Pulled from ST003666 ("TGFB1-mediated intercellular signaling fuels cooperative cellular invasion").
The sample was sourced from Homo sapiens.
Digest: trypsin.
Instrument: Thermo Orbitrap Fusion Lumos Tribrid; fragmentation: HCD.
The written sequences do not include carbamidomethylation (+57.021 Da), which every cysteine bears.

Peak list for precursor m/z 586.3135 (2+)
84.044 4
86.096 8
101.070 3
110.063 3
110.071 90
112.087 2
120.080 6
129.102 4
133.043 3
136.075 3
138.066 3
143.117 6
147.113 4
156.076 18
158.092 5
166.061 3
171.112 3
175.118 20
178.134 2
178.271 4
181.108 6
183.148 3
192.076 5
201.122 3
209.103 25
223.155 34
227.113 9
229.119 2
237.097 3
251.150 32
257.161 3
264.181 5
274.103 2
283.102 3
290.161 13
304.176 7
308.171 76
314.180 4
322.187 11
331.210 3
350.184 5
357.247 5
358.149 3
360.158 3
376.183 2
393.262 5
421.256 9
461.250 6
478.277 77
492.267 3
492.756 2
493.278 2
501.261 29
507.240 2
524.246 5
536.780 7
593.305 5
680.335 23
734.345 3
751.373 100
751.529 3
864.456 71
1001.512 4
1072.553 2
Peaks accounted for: 175.12 -> y1 +R, 331.21 -> y3 +GV, 478.28 -> y4 +F, 593.31 -> y5 +D, 680.34 -> y6 +S, 751.37 -> y7 +A, 864.46 -> y8 +L, 1001.51 -> y9 +H, 501.26 -> y9^2, 1072.55 -> y10 +A, 536.78 -> y10^2, 171.11 -> b2 +VA, 308.17 -> b3 +H, 421.26 -> b4 +L, 158.09 -> y1-NH3, 257.16 -> y2-NH3, 314.18 -> y3-NH3, 461.25 -> y4-NH3, 734.35 -> y7-NH3, 143.12 -> a2, 393.26 -> a4, 181.11 -> int. AH-CO, 209.10 -> int. AH, 223.16 -> int. HL-CO, 251.15 -> int. HL, 274.10 -> int. ASD, 322.19 -> int. AHL, 86.10 -> imm L/I, 110.07 -> imm H, 112.09 -> imm R-NH3, 120.08 -> imm F
Peptide candidates: {"VAHLASDFGVR": 0.99}
Modified residues: none
Formula: C52H82N16O15
Calculated mass: 1170.6146 Da
Matched intensity: 82%
Backbone bonds with an ion: 9 of 10
Source protein: Plasminogen activator inhibitor 1 (SERPINE1, P05121)
Species: Homo sapiens
Neutral mass: 1170.612 Da